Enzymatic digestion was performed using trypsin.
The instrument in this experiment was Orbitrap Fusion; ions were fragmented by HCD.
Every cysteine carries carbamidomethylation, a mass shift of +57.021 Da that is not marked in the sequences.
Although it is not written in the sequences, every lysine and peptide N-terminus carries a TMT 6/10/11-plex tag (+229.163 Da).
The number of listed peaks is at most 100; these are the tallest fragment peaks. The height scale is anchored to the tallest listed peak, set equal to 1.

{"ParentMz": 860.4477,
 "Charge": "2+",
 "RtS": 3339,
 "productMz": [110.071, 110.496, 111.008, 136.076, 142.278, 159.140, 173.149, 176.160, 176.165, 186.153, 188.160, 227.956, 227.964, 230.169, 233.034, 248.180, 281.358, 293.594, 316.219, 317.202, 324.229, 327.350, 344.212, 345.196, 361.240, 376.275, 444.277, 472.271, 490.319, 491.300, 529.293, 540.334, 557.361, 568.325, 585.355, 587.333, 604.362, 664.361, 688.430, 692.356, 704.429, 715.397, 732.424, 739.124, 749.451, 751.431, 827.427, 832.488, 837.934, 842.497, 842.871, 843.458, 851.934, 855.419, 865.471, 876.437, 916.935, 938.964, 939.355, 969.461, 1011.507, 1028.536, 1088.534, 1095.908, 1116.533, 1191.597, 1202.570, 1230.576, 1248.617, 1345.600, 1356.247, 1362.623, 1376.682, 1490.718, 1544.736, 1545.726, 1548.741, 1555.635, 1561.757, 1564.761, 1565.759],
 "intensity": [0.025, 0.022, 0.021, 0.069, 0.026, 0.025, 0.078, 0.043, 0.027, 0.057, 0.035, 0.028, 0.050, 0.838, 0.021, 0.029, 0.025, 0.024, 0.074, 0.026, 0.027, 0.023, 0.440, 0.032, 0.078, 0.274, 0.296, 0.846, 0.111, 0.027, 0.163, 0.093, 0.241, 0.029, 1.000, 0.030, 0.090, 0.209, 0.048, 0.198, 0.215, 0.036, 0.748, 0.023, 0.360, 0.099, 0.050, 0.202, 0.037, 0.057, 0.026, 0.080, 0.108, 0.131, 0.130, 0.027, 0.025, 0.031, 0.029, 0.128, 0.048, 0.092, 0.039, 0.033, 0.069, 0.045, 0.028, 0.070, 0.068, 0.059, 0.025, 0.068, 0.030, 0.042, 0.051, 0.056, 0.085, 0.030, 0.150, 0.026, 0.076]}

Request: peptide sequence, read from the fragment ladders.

Precursor: m/z 860.4477; charge: 2+; neutral mass: 1718.881 Da.

y series, read from the C-terminus, beginning at water plus a proton (19.018):
y1 376.275: +357.257 = K(+229.16)
y2 490.319: +114.044 = N
y3 604.362: +114.043 = N
y4 751.431: +147.069 = F
y5 865.471: +114.040 = N
y6 1028.536: +163.065 = Y
y7 1191.597: +163.061 = Y
y8 1248.617: +57.020 = G
y9 1376.682: +128.065 = Q
MH+ - last y ion: 343.21 = N with the terminal +229.16

We read the b series from the N-terminus, starting from a proton (1.007):
b1 344.212: +343.205 = N with the terminal +229.16
b2 472.271: +128.059 = Q
b3 529.293: +57.022 = G
b4 692.356: +163.063 = Y
b5 855.419: +163.063 = Y
b6 969.461: +114.042 = N
b7 1116.533: +147.072 = F
b8 1230.576: +114.043 = N
Interval from the last b ion to the full peptide (MH+ less H2O): 471.30 = possibly K(+229.16) + N (order not shown)

The peptide assignment is NQGYYNFNNK, for which the calculated mass is 1718.878 Da.

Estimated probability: 0.99
Peak labels: 136.076 imm Y, 230.169 intact tag, 316.219 a1, 344.212 b1, 376.275 y1, 444.277 a2, 472.271 b2, 490.319 y2, 529.293 b3, 587.333 y3-NH3, 604.362 y3, 664.361 a4, 692.356 b4, 751.431 y4, 827.427 a5, 851.934 p-NH3^2, 855.419 b5, 865.471 y5, 969.461 b6, 1011.507 y6-NH3, 1028.536 y6, 1088.534 a7, 1116.533 b7, 1191.597 y7, 1230.576 b8, 1248.617 y8, 1376.682 y9